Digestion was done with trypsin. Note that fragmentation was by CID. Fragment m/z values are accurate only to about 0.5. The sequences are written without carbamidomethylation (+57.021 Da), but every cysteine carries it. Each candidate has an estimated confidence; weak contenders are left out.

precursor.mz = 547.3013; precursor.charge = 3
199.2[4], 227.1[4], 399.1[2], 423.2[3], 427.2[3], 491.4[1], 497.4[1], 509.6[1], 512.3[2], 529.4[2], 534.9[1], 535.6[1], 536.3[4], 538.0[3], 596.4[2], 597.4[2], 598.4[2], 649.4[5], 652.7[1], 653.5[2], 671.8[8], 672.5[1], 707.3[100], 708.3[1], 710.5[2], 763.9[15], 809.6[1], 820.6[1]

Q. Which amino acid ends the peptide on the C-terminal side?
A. Lysine, K.

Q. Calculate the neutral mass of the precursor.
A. The expression (m/z − 1.00728) × 3 evaluates to 1638.882 Da.

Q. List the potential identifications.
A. {"ILAFDPYLTDEK(+8)AK(+8)": 0.99}

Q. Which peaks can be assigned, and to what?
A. 199.2: a2; 227.1: b2; 427.2: b4-H2O; 598.4: y10^2; 671.8: y11^2; 707.3: y6; 708.3: y6 iso1; 763.9: y13^2

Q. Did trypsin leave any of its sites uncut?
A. Count: 0.

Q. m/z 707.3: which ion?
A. Ion: y6. m/z: 707.3. Corresponds to the last 6 residues (TDEKAK), charge 1+.